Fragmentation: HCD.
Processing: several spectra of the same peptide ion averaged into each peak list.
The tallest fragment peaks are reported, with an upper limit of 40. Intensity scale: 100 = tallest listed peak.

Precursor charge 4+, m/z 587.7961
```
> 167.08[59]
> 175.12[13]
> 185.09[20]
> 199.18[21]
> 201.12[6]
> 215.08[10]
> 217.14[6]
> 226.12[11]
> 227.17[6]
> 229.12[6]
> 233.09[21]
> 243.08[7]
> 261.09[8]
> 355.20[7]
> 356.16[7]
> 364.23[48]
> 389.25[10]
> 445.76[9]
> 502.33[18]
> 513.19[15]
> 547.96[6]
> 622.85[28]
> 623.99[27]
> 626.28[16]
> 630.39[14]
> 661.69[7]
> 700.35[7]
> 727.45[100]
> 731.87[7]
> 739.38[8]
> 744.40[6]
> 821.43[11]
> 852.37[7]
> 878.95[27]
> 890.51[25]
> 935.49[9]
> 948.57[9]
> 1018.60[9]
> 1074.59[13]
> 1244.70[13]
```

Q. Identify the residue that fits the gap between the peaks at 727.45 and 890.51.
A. The gap comes to 163.06. The residue that fits is tyrosine (Y), residue mass 163.06.

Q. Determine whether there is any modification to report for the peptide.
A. Yes, it carries carbamidomethylation on M7.

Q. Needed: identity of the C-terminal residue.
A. That is arginine (R).

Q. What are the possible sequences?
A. EMLLDAM[+57.0215]ENPEKYPQLTIR
ID confidence: 0.90
Next best: EMLLD[+57.0215]AMENPEKYPQLTIR, probability 0.05

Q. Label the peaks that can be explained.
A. 175.12 y1 | 199.18 int(LL-CO) | 201.12 int(LD-CO) | 226.12 int(PQ) | 227.17 int(LL) | 229.12 int(LD) | 233.09 a2 | 243.08 b2-H2O | 261.09 b2 | 355.20 int(PEK) | 356.16 b3-H2O | 364.23 y6²⁺ | 389.25 y3 | 445.76 y7²⁺ | 502.33 y4 | 622.85 y10²⁺ | 630.39 y5 | 727.45 y6 | 744.40 y12²⁺ | 890.51 y7 | 1018.60 y8 | 1244.70 y10

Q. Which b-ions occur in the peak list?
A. b2.

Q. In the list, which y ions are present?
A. y1, y3, y4, y5, y6, y7, y8, y10 and y12.

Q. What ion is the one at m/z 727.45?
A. The peak at m/z 727.45 comes from y6, that is, the last 6 residues (PQLTIR), charge 1+.